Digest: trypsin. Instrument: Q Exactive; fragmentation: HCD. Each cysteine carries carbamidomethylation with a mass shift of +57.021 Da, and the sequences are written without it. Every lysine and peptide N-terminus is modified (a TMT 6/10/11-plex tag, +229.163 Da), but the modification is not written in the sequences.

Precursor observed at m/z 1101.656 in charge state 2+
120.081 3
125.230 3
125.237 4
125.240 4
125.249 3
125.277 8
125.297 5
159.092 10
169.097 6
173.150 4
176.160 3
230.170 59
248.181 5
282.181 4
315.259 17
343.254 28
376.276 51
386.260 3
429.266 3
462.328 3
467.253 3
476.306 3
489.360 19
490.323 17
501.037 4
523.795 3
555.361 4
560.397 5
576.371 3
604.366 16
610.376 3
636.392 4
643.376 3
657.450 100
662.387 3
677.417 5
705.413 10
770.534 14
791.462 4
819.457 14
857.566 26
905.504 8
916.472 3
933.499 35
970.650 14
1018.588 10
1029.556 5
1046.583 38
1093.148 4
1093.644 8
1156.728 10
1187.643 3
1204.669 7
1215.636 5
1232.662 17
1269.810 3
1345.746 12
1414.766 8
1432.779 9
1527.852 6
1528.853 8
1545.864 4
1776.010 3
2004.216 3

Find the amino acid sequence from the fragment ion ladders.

The precursor has m/z 1101.656 and charge 2+, which gives a neutral mass of 2201.297 Da.

y ions in order from the C-terminus, measured from water plus a proton (19.018):
y1 376.276: +357.258 = K(+229.16)
y2 489.360: +113.084 = L/I
y3 560.397: +71.037 = A
y4 657.450: +97.053 = P
y5 770.534: +113.084 = L/I
y6 857.566: +87.032 = S
y7 970.650: +113.084 = L/I
y8 1156.728: +186.078 = W
y9 1269.810: +113.082 = L/I
From: last y ion; to: whole peptide (MH+); difference: 932.49 = an open gap

b ladder as read from the N-terminus, with a proton (1.007) as the base:
b1 343.254: +342.247 = L/I with the terminal +229.16
b2 490.323: +147.069 = F
b3 604.366: +114.043 = N
b4 705.413: +101.047 = T
b5 819.457: +114.044 = N
b6 933.499: +114.042 = N
b7 1046.583: +113.084 = L/I
b8 1232.662: +186.079 = W
b9 1345.746: +113.084 = L/I
b10 1432.779: +87.033 = S
b11 1545.864: +113.085 = L/I

The peptide matched here is IFNTNNLWISLPAIK; its mass is calculated as 2201.298 Da. Note that the steps do not separate L from I.

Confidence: 99%
Marked peaks: 120.08 (imm. F) | 159.09 (imm. W) | 169.10 (internal PA) | 230.17 (whole tag) | 282.18 (internal LPA) | 315.26 (a1) | 343.25 (b1) | 376.28 (y1) | 462.33 (a2) | 489.36 (y2) | 490.32 (b2) | 560.40 (y3) | 576.37 (a3) | 604.37 (b3) | 657.45 (y4) | 677.42 (a4) | 705.41 (b4) | 770.53 (y5) | 791.46 (y12-17^2) | 819.46 (b5) | 857.57 (y6) | 905.50 (a6) | 916.47 (b6-17) | 933.50 (b6) | 970.65 (y7) | 1018.59 (a7) | 1029.56 (b7-17) | 1046.58 (b7) | 1093.15 (precursor-17^2) | 1093.64 (precursor-17^2 M+1) | 1156.73 (y8) | 1204.67 (a8) | 1215.64 (b8-17) | 1232.66 (b8) | 1269.81 (y9) | 1345.75 (b9) | 1414.77 (b10-18) | 1432.78 (b10) | 1527.85 (b11-18) | 1528.85 (b11-18 M+1) | 1545.86 (b11)